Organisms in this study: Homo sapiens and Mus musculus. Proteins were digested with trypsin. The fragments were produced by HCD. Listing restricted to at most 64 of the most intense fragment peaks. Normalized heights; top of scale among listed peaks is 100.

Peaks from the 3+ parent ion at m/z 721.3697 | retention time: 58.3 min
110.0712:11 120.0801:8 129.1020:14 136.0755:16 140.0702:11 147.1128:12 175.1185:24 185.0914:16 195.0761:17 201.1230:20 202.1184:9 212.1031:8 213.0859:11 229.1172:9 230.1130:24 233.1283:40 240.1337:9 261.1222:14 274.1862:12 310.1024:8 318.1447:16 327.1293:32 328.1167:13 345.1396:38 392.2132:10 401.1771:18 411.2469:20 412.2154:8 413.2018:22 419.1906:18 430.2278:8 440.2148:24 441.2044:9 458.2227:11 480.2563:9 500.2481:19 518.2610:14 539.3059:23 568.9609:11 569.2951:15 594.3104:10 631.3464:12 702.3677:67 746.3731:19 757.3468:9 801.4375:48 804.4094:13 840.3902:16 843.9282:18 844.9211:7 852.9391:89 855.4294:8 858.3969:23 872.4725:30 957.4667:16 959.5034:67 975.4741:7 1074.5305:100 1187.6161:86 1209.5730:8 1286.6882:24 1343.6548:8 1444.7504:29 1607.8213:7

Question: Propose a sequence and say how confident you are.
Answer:
- QTDIPYGTVLDSAVYQHVR	firm

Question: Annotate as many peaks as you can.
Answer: 175.1185 y1 +R | 274.1862 y2 +V | 411.2469 y3 +H | 539.3059 y4 +Q | 702.3677 y5 +Y | 801.4375 y6 +V | 872.4725 y7 +A | 959.5034 y8 +S | 480.2563 y8++ | 1074.5305 y9 +D | 1187.6161 y10 +L | 594.3104 y10++ | 1286.6882 y11 +V | 1444.7504 y13 +GT | 1607.8213 y14 +Y | 804.4094 y14++ | 852.9391 y15++ +P | 230.1130 b2 +QT | 345.1396 b3 +D | 458.2227 b4 +I | 975.4741 b9 | 843.9282 y15-H2O++ | 212.1031 b2-H2O | 213.0859 b2-NH3 | 327.1293 b3-H2O | 328.1167 b3-NH3 | 440.2148 b4-H2O | 757.3468 b7-H2O | 858.3969 b8-H2O | 957.4667 b9-H2O | 1343.6548 b13-H2O | 202.1184 a2 | 430.2278 a4 | 201.1230 internal TV | 229.1172 internal DI | 233.1283 internal PY-CO | 261.1222 internal PY | 318.1447 internal PYG | 419.1906 internal PYGT | 518.2610 internal PYGTV | 631.3464 internal PYGTVL | 110.0712 imm. H | 136.0755 imm. Y

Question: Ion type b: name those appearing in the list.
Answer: b2, b3, b4 and b9.